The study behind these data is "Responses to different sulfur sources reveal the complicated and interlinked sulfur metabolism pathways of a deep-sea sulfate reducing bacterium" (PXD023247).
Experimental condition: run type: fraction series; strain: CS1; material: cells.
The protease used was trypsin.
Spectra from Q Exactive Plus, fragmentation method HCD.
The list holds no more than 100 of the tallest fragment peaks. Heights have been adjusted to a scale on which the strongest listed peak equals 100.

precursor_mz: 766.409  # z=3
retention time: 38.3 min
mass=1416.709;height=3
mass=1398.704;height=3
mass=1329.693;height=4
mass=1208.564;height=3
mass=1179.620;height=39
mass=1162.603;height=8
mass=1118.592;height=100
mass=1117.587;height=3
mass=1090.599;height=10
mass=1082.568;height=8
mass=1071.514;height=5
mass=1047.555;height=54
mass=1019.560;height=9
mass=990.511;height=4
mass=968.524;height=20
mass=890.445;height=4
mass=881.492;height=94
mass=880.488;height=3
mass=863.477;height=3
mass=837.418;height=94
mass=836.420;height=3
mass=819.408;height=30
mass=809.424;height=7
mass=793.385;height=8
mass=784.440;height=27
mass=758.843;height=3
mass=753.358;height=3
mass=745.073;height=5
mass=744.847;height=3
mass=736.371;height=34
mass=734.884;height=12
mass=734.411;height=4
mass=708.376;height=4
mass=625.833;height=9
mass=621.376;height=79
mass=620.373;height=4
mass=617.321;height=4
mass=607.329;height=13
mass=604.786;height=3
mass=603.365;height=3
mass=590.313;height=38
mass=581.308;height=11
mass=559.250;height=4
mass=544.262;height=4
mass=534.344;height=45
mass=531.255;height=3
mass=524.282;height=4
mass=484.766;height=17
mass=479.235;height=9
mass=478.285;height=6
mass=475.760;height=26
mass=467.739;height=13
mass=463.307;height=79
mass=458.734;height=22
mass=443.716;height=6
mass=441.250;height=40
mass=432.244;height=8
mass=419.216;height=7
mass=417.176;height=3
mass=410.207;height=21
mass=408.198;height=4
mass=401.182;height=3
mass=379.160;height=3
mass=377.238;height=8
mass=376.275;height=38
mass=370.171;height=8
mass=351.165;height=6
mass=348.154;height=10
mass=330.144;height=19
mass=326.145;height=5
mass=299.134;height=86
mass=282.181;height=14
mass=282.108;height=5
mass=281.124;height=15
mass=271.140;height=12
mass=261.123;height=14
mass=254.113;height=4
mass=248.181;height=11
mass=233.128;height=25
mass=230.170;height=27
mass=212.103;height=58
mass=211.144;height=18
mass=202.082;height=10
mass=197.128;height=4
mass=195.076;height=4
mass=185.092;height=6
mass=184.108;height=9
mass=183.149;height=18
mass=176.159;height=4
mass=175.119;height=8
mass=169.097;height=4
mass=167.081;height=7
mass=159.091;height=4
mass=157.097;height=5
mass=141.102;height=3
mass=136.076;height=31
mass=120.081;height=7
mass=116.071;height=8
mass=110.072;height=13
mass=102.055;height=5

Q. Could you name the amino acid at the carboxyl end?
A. Lysine, symbol K.

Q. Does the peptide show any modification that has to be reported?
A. Yes, specifically a TMT 6/10/11-plex tag on the N-terminus and a TMT 6/10/11-plex tag on K17.

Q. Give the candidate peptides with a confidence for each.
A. (+229.16)-FTEETPLAPNSPYSASK(+229.16) [99%]

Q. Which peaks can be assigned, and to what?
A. 102.055: immonium E; 120.081: immonium F; 136.076: immonium Y; 141.102: AP-28 internal; 157.097: SP-28 internal; 167.081: SP-18 internal; 169.097: AP internal; 183.149: PL-28 internal; 184.108: PN-28 internal; 185.092: SP internal; 202.082: NS internal; 211.144: PL internal; 212.103: PN internal; 230.170: cleaved tag; 233.128: PY-28 internal; 261.123: PY internal; 281.124: PNS-18 internal; 282.181: PLA internal; 299.134: PNS internal; 330.144: SPY-18 internal; 348.154: SPY internal; 370.171: APNS internal; 376.275: y1; 377.238: b1; 432.244: y6-18^2; 441.250: y6^2; 463.307: y2; 475.760: y7-18^2; 478.285: b2; 484.766: y7^2; 534.344: y3; 559.250: PNSPY internal; 581.308: y9-18^2; 590.313: y9^2; 603.365: y4-18; 607.329: b3; 617.321: y10-17^2; 621.376: y4; 625.833: y10^2; 708.376: a4; 736.371: b4; 784.440: y5; 809.424: a5; 819.408: b5-18; 837.418: b5; 863.477: y6-18; 881.492: y6; 968.524: y7; 1019.560: a7; 1047.555: b7; 1082.568: y8; 1090.599: a8; 1118.592: b8; 1162.603: y9-17; 1179.620: y9; 1329.693: b10; 1398.704: b11-18; 1416.709: b11

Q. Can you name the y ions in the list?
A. y1, y2, y3, y4, y5, y6, y7, y8, y9 and y10.

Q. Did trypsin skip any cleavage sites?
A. Zero missed sites.

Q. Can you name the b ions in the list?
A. b1, b2, b3, b4, b5, b7, b8, b10 and b11.